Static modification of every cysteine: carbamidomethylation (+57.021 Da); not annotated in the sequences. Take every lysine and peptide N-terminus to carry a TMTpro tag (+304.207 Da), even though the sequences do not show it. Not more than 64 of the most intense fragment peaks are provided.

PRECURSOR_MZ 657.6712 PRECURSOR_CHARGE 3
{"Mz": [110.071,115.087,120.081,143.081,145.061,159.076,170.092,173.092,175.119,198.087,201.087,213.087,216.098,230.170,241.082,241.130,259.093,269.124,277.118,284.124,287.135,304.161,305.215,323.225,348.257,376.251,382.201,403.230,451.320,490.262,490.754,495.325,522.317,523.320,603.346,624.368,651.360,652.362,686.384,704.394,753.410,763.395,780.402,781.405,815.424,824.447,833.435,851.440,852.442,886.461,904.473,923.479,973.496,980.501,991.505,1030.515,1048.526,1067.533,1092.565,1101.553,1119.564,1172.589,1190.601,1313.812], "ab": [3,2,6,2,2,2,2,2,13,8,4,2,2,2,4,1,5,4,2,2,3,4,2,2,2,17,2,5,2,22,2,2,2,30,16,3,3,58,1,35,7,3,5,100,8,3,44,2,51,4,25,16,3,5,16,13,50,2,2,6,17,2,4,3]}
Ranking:
* AFEEAAGSAETLSVER | very strong
Modifications: only the fixed ones | Explained intensity: 94% | Bond coverage: 15 of 15 | From protein: 1-phosphatidylinositol 4,5-bisphosphate phosphodiesterase delta-1 (Plcd1, P10688) | Protein's organism: Rattus norvegicus | Precursor neutral mass: 1969.992 Da | Residues the ladder does not order: none
Ions assigned: 115.087 int(AA-CO) | 120.081 imm F | 143.081 int(AA) | 145.061 int(GS) | 159.076 int(SA) | 173.092 int(EA-CO) | 175.119 y1 | 198.087 int(AGS-H2O) | 201.087 int(EA) | 216.098 int(AGS) | 241.082 int(EE-H2O) | 259.093 int(EE) | 277.118 int(FE) | 287.135 y2-NH3 | 304.161 y2 | 305.215 tag ion | 348.257 a1 | 376.251 b1 | 403.230 y3 | 490.262 y4 | 495.325 a2 | 523.320 b2 | 603.346 y5 | 624.368 a3 | 652.362 b3 | 686.384 y6-H2O | 704.394 y6 | 753.410 a4 | 763.395 b4-H2O | 781.405 b4 | 815.424 y7-H2O | 824.447 a5 | 833.435 y7 | 852.442 b5 | 886.461 y8-H2O | 904.473 y8 | 923.479 b6 | 973.496 y9-H2O | 980.501 b7 | 991.505 y9 | 1030.515 y10-H2O | 1048.526 y10 | 1067.533 b8 | 1101.553 y11-H2O | 1119.564 y11 | 1172.589 y12-H2O | 1190.601 y12

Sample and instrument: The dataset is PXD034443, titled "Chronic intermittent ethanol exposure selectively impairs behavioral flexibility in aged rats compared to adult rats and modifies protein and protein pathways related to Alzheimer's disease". Species of origin: Rattus norvegicus. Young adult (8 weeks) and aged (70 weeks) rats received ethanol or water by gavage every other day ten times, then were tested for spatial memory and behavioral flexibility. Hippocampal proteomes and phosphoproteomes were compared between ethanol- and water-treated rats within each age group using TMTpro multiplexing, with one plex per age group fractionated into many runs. Sample details: material: hippocampus; time: young adult (8 weeks old at start); tmt mix: ethanol gavage and water gavage rats; fraction: 11. The proteins underwent trypsin digestion. The mass spectrometer used for acquisition was Q Exactive HF.